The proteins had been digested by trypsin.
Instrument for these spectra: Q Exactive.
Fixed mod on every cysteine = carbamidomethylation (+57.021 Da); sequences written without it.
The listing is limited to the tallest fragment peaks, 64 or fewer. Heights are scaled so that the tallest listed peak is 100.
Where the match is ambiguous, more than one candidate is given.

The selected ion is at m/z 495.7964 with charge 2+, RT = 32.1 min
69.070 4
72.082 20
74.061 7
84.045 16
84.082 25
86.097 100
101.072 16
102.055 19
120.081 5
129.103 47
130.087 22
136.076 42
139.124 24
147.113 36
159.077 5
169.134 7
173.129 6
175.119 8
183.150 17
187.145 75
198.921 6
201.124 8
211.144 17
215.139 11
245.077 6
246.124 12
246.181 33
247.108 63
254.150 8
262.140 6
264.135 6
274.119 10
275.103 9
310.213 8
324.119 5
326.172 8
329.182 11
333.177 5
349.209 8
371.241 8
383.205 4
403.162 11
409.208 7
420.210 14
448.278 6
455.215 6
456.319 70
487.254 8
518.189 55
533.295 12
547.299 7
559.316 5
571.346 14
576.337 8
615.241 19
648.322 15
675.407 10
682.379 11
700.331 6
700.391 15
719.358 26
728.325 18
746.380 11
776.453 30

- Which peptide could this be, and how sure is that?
  * TITVQVTTK, probability 99%

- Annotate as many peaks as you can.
  147.113 is y(1), 349.209 is y(3), 448.278 is y(4), 576.337 is y(5), 675.407 is y(6), 776.453 is y(7), 215.139 is b(2), 129.103 is y(1)-H2O, 130.087 is y(1)-NH3, 559.316 is y(5)-NH3, 74.061 is a(1), 187.145 is a(2), 329.182 is internal TVQ, 72.082 is imm. V, 84.045 is imm. Q-NH3, 84.082 is imm. K-NH3, 86.097 is imm. L/I, 101.072 is imm. Q